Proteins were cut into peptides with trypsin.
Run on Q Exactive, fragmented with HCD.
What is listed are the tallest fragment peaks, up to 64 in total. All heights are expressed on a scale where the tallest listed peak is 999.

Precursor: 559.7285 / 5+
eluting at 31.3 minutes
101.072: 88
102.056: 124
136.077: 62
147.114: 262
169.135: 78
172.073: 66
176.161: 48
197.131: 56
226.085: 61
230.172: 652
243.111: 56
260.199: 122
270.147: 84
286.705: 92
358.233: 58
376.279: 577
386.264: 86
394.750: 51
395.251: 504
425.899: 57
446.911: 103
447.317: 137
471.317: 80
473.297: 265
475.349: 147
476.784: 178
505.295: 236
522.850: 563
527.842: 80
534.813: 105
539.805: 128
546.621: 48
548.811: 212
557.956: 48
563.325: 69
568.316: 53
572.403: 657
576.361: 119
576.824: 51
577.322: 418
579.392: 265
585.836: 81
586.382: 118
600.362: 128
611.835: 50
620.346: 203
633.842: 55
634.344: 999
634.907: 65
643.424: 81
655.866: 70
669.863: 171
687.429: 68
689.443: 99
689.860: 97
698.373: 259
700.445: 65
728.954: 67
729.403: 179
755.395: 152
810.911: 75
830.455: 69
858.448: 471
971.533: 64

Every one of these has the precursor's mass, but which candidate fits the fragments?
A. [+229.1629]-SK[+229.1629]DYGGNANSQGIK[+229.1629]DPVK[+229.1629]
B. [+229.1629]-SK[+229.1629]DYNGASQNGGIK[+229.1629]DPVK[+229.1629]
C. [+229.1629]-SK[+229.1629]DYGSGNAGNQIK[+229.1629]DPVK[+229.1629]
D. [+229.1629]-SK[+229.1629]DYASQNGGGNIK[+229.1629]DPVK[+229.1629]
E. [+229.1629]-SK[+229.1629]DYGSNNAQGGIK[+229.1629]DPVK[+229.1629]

The answer is [+229.1629]-SK[+229.1629]DYGSGNAGNQIK[+229.1629]DPVK[+229.1629], option C. The number of matched b and y ions is 10 for A, 9 for B, 19 for C, 9 for D and 13 for E.

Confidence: confident, 99%
Marked peaks: 101.072 immonium Q, 136.077 immonium Y, 169.135 PV-CO internal, 172.073 GN internal, 197.131 PV internal, 230.172 intact tag, 243.111 NQ internal, 286.705 y3++, 376.279 y1, 395.251 b3++, 473.297 K[+229.1629]D internal, 475.349 y2, 476.784 b4++, 505.295 b5++, 522.850 y5++, 539.805 b6-H2O++, 548.811 b6++, 568.316 b7-H2O++, 572.403 y3, 577.322 b7++, 579.392 y6++, 586.382 IK[+229.1629]D internal, 634.344 b8++, 634.907 y7-NH3++, 643.424 y7++, 669.863 b9++, 687.429 y4, 689.860 b10-NH3++, 698.373 b10++, 700.445 y8++, 728.954 y9++, 755.395 b11++, 810.911 b12-NH3++